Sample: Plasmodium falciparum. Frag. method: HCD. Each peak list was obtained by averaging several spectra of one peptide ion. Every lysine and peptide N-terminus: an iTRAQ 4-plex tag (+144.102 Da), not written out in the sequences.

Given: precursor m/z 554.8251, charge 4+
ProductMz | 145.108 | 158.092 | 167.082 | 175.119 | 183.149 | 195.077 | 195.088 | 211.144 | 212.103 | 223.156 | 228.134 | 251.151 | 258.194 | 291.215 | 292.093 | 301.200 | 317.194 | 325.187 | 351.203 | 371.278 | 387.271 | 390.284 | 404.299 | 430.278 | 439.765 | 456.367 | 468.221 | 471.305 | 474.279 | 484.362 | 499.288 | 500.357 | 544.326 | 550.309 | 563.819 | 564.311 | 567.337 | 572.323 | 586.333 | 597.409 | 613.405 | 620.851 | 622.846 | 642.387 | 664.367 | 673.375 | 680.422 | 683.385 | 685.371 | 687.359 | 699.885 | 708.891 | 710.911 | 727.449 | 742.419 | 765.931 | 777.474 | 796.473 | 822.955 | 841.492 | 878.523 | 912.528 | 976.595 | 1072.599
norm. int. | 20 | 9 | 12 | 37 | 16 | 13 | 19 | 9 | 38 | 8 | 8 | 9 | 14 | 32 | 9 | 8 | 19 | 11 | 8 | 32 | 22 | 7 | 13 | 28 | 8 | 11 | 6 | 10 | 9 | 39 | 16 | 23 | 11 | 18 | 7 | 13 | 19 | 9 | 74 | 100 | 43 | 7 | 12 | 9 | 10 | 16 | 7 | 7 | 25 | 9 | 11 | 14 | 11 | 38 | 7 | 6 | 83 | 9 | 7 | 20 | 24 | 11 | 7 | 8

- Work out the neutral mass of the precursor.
  First m/z − 1.00728, then × 4: 2215.271 Da.

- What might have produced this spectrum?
  VINDPIHGHIELHPLLVR, firm

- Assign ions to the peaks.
  m/z 597.409: y5
m/z 586.333: b4
m/z 175.119: y1
m/z 685.371: b11++
m/z 500.357: y4
m/z 387.271: y3
m/z 145.108: whole tag
m/z 564.311: b9++
m/z 710.911: y12++
m/z 544.326: y14+++
m/z 471.305: b3
m/z 158.092: y1-NH3
m/z 796.473: b6
m/z 474.279: y12+++
m/z 642.387: y11++
m/z 620.851: b10++
m/z 683.385: b5
m/z 976.595: y8